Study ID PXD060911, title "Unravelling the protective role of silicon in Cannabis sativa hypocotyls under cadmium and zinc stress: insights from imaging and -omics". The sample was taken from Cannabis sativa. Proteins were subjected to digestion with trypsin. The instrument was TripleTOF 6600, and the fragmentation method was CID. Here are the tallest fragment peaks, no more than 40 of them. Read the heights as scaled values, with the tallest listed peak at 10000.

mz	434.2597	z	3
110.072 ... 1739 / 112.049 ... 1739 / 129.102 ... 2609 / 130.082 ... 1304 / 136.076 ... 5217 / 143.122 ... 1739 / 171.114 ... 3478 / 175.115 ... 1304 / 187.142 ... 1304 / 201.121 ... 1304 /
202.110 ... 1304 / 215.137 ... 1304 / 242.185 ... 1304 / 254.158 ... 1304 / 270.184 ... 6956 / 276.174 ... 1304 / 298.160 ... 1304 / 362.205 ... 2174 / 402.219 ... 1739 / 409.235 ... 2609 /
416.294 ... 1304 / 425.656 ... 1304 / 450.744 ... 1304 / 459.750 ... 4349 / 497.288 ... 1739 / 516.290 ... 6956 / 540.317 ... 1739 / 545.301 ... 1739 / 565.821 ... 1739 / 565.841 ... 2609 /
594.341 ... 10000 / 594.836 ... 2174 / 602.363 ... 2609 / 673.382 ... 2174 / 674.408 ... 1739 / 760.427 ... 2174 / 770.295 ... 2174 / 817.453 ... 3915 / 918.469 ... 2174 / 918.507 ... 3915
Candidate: LGVLTGSAGEIRK
Confidence: 0.99
Matched intensity: 55%
Bonds covered: 8 of 12
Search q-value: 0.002
Marked peaks: 129.102 (y1-H2O) | 171.114 (b2) | 242.185 (a3) | 270.184 (b3) | 409.235 (y8++) | 416.294 (y3) | 450.744 (y9-H2O++) | 459.750 (y9++) | 516.290 (y10++) | 565.821 (y11++) | 594.341 (y12++) | 602.363 (y5) | 760.427 (y7) | 817.453 (y8) | 918.507 (y9)